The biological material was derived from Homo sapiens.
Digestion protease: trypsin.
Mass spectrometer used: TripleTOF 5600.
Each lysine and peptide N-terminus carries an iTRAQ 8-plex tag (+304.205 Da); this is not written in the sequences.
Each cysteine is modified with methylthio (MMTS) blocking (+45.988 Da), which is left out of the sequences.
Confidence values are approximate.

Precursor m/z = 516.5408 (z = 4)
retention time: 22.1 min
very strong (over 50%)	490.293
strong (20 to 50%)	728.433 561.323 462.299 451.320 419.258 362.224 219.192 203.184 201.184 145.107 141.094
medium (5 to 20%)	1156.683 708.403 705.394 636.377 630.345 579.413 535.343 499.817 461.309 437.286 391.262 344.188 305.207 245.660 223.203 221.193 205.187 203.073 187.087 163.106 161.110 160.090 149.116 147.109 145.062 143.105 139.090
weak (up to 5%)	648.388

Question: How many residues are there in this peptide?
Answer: Number of residues: 13.

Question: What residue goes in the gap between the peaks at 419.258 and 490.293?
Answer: The gap equals 71.035 and corresponds to alanine (A), which has a residue mass of 71.037.

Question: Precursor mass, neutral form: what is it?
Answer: The expression (m/z − 1.00728) × 4 evaluates to 2062.134 Da.

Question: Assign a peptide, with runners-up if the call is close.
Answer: GGAASGSDSADKK, probability 0.99

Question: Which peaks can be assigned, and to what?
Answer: 451.320: y1 | 535.343: y4++ | 636.377: y6++ | 708.403: y8++ | 419.258: b2 | 490.293: b3 | 561.323: b4 | 705.394: b6 | 630.345: b5-H2O | 391.262: a2 | 462.299: a3 | 145.062: internal SG